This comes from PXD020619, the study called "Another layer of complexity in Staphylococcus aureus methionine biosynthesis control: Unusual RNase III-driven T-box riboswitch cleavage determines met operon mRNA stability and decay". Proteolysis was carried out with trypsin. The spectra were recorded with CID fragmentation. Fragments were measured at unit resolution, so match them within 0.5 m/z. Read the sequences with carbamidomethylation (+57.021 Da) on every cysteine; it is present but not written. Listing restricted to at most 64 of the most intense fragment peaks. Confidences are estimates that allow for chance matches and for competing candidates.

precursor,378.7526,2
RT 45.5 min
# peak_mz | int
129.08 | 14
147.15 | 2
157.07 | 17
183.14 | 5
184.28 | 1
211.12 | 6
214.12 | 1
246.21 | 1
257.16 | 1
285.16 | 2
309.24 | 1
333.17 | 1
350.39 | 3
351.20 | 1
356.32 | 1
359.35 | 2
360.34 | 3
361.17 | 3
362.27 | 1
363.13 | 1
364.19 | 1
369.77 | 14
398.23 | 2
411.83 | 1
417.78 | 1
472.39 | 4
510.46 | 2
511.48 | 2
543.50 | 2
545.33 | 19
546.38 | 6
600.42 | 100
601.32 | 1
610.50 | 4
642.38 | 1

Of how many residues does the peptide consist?
Residues: 8.

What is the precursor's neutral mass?
Subtract 1.00728 from the m/z and multiply the result by 2: 755.491 Da.

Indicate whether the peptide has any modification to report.
Negative.

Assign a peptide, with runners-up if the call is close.
GVGALLVK [near certain, 99%]

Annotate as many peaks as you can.
y6	600.42
b2	157.07
a2 or y1-H2O	129.08
prec-H2O(2+)	369.77
b7	610.50
y4	472.39
y7(2+)	350.39
b4	285.16
b6	511.48
y6 iso1	601.32

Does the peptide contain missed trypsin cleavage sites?
Zero.